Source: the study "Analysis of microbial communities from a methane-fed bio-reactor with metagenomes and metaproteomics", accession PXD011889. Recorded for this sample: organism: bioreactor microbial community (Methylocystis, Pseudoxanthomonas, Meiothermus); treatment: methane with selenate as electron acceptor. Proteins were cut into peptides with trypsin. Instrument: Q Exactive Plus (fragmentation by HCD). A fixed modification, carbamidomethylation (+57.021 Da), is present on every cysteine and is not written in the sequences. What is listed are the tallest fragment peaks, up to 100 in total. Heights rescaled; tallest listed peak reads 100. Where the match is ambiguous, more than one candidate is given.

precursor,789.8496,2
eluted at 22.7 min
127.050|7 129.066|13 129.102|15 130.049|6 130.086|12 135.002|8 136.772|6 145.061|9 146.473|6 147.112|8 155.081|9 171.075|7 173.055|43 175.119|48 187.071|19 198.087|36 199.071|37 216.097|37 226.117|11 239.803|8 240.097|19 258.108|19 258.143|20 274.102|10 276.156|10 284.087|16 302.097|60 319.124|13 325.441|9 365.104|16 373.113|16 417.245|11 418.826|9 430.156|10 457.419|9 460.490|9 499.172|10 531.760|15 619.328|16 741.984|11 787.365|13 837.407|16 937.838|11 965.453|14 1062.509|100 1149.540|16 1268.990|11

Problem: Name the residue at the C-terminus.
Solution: K = lysine.

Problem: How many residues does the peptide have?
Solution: 15 residues in total.

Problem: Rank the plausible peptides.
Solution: {"DGEQSPGASMTLEEK": 0.99}

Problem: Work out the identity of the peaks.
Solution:
internal-GA 129.066
y1-H2O 129.102
y1-NH3 130.086
a2 145.061
y1 147.112
internal-PG 155.081
b2 173.055
internal-GE 187.071
internal-QS-H2O 198.087
internal-QS 216.097
internal-PGA 226.117
internal-EQ-H2O 240.097
internal-EQ 258.108
y2-H2O 258.143
a3 274.102
y2 276.156
b3-H2O 284.087
b3 302.097
b4 430.156
b5-H2O 499.172
y10²⁺ 531.760
y5 619.328
y7 837.407
y9 965.453
y10 1062.509
y11 1149.540

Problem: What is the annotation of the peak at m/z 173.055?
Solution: At m/z 173.055: b2, corresponding to the first 2 residues (DG), charge 1+.

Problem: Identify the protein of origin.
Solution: 2-isopropylmalate synthase (leuA, A0A9W6GQI4, Methylocystis echinoides), residues 23 to 37; number of other genes with the same peptide: 1.

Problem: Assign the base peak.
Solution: The signal at m/z 1062.509 is annotated y10: the last 10 residues (PGASMTLEEK), charge 1+.